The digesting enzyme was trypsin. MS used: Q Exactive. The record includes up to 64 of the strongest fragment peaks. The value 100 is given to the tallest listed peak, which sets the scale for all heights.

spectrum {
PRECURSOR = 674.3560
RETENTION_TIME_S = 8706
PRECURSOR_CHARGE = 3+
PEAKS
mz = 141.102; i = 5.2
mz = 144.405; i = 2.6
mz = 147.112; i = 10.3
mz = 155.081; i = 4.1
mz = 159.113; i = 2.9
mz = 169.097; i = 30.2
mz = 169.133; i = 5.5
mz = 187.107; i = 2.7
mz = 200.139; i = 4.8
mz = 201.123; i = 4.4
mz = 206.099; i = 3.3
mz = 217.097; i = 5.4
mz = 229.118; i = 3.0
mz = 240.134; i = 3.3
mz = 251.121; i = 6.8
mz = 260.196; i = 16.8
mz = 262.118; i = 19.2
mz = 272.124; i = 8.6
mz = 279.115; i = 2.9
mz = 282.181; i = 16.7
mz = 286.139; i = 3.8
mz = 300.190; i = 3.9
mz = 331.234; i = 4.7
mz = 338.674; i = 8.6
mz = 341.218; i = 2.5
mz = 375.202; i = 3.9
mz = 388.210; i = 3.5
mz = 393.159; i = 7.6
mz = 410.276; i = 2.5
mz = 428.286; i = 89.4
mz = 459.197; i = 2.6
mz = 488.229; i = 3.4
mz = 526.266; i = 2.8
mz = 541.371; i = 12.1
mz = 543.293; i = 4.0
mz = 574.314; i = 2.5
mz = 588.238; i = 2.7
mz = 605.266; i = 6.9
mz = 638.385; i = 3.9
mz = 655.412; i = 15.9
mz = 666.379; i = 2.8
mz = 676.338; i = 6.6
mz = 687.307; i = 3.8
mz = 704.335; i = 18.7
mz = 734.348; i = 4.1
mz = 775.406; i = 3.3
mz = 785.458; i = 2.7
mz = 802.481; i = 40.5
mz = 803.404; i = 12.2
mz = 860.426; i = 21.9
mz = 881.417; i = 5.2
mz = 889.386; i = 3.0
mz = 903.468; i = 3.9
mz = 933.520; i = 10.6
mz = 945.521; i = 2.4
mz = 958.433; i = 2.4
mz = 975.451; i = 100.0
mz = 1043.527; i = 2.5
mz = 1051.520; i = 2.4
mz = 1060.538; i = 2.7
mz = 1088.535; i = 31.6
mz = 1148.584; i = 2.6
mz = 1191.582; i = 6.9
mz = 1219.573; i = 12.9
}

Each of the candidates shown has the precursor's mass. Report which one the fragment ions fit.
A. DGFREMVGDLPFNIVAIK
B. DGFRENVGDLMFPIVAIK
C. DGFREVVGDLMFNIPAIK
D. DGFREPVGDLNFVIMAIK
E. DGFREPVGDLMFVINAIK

C = DGFREVVGDLMFNIPAIK.

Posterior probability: 99%
Peak annotations: y1 at 147.112; y2 at 260.196; y3 at 331.234; y4 at 428.286; y5 at 541.371; y6 at 655.412; y7 at 802.481; y8 at 933.520; b5 at 605.266; b6 at 704.335; b7 at 803.404; b8 at 860.426; b9 at 975.451; b9++ at 488.229; b10 at 1088.535; b11 at 1219.573; y4-H2O at 410.276; y6-NH3 at 638.385; y7-NH3 at 785.458; b4-NH3 at 459.197; b5-NH3 at 588.238; b6-NH3 at 687.307; b9-NH3 at 958.433; a6 at 676.338; a7 at 775.406; a10 at 1060.538; a11 at 1191.582; int. PA-CO at 141.102; int. PA at 169.097; int. EV-CO at 201.123; int. EV at 229.118; int. MF-CO at 251.121; int. FN at 262.118; int. VGD at 272.124; int. MF at 279.115; int. IPA at 282.181; int. GDL at 286.139; int. FNI at 375.202; int. MFN at 393.159